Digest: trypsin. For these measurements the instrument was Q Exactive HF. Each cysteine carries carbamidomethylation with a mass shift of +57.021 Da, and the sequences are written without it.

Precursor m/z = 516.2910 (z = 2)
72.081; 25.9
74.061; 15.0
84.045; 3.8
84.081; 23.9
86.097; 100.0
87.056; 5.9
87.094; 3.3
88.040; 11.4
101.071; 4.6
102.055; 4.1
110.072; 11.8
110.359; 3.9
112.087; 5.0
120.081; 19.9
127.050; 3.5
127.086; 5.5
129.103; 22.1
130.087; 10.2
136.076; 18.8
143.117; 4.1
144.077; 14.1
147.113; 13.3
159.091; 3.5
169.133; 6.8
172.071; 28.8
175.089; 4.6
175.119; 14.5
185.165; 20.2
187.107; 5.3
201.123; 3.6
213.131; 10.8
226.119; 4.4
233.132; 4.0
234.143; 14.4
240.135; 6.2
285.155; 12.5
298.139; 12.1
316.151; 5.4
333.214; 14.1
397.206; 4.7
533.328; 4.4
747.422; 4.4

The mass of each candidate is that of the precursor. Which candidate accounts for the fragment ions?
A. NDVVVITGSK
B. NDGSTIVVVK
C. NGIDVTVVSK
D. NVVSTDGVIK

Chosen: C (NGIDVTVVSK).

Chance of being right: 99%
Fragment matches:
y1+: 147.113
y2+: 234.143
y3+: 333.214
y5+: 533.328
y7+: 747.422
b2+: 172.071
b3+: 285.155
y1-H2O+: 129.103
y1-NH3+: 130.087
a1+: 87.056
a2+: 144.077
int VS: 187.107
int VT: 201.123
int DVT-H2O: 298.139
int DVT: 316.151
V immonium: 72.081
T immonium: 74.061
K-NH3 immonium: 84.081
L/I immonium: 86.097
D immonium: 88.040